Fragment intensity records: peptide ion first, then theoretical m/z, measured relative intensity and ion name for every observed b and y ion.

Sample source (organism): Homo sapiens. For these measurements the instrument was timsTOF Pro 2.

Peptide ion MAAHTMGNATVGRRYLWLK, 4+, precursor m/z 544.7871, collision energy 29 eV
(958.972,62) = b17 2+;
(885.371,32) = b9;
(883.480,31) = y15 2+;
(832.956,83) = y14 2+;
(814.333,45) = b8;
(767.436,99) = y13 2+;
(738.925,100) = y12 2+;
(700.291,77) = b7;
(681.904,20) = y11 2+;
(646.385,35) = y10 2+;
(595.861,80) = y9 2+;
(559.360,30) = y4;
(512.229,93) = b5;
(446.276,77) = y3;
(411.181,73) = b4;
(274.122,77) = b3;
(260.197,85) = y2

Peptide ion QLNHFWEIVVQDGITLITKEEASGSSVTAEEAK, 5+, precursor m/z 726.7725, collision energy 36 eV
(1522.723,13) = y15;
(1266.663,5) = b10;
(1232.127,41) = y24 2+;
(1167.595,48) = b9;
(1136.543,42) = y12;
(1118.610,46) = b19 2+;
(1118.563,6) = y22 2+;
(1068.526,91) = b8;
(1065.506,41) = y11;
(1061.050,41) = y21 2+;
(1054.562,52) = b18 2+;
(978.474,33) = y10;
(975.997,58) = y19 2+;
(955.442,52) = b7;
(925.473,51) = y18 2+;
(921.452,42) = y9;
(890.954,52) = b15 2+;
(868.931,41) = y17 2+;
(840.431,5) = b14 2+;
(834.420,85) = y8;
(826.399,38) = b6;
(812.389,73) = y16 2+;
(747.388,26) = y7;
(648.320,87) = y6;
(640.320,40) = b5;
(584.301,57) = b9 2+;
(547.272,50) = y5;
(534.767,100) = b8 2+;
(493.252,31) = b4;
(478.225,73) = b7 2+;
(476.235,41) = y4;
(374.198,78) = y7 2+;
(347.193,34) = y3

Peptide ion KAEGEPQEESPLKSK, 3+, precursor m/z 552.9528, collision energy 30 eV
(1142.605,10) = y10;
(1085.475,37) = b10;
(1045.552,23) = y9;
(998.443,40) = b9;
(917.494,47) = y8;
(869.400,100) = b8;
(788.451,42) = y7;
(764.878,29) = y14 2+;
(755.873,35) = b14 2+;
(740.357,54) = b7;
(729.360,39) = y13 2+;
(712.357,27) = b13 2+;
(664.838,44) = y12 2+;
(659.409,36) = y6;
(612.299,21) = b6;
(572.377,98) = y5;
(571.806,39) = y10 2+;
(515.246,70) = b5;
(499.725,52) = b9 2+;
(475.324,63) = y4;
(459.251,48) = y8 2+;
(394.729,29) = y7 2+;
(386.203,73) = b4;
(362.240,41) = y3;
(330.208,63) = y6 2+;
(286.692,69) = y5 2+;
(234.145,65) = y2

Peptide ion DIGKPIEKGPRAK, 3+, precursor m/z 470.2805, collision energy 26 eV
(995.600,40) = y9;
(898.547,62) = y8;
(785.463,49) = y7;
(753.414,41) = b7;
(656.420,64) = y6;
(624.372,41) = b6;
(596.346,60) = b11 2+;
(590.862,100) = y11 2+;
(562.351,64) = y10 2+;
(528.325,74) = y5;
(498.303,89) = y9 2+;
(471.304,55) = y4;
(393.235,61) = y7 2+;
(374.251,30) = y3;
(286.140,56) = b3